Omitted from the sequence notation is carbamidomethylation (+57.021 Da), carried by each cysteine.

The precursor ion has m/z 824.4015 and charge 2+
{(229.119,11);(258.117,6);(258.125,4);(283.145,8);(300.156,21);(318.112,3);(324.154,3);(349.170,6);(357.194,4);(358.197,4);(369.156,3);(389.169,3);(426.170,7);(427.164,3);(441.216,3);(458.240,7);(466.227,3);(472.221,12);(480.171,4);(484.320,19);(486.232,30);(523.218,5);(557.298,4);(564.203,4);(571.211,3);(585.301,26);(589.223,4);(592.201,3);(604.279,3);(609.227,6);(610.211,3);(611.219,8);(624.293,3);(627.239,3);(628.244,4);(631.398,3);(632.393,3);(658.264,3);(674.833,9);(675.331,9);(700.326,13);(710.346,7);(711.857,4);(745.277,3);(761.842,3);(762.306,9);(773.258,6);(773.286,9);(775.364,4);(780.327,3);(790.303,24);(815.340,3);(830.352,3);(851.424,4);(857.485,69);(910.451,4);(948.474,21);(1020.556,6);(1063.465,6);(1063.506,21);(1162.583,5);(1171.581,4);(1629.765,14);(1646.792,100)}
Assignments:
- b2+, 229.119
- b3+, 300.156
- y3+, 349.170
- int(AWV), 357.194
- a4+, 458.240
- y8-NH3++, 466.227
- int(AWVD), 472.221
- b4+, 486.232
- b5+, 585.301
- y5+, 624.293
- y11++, 674.833
- y11++ isotope, 675.331
- b6+, 700.326
- y12++, 710.346
- y7+, 851.424
- b8+, 910.451
- y8+, 948.474
- y9+, 1063.506
- y10+, 1162.583
- b10+, 1171.581
Putative peptide: VEAWVDPLNFQDSK 99%
Chemical formula: C75H110N18O24; Calculated monoisotopic mass: 1646.7940 Da; Intensity explained: 36%; Source protein: Target of rapamycin complex 1 subunit KOG1 (KOG1, P38873); Location: 109-122; Observed mass: 1646.788 Da; Stretches of unproven order: V1-E2, D12-K14

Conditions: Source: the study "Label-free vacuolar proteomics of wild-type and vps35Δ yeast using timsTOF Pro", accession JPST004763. This sample is of Saccharomyces cerevisiae origin. Experimental condition: strain: BY4741; material: isolated vacuoles; genotype: wild type; time: stationary phase. The digestion used trypsin. Measurements were performed with timsTOF Pro as the instrument.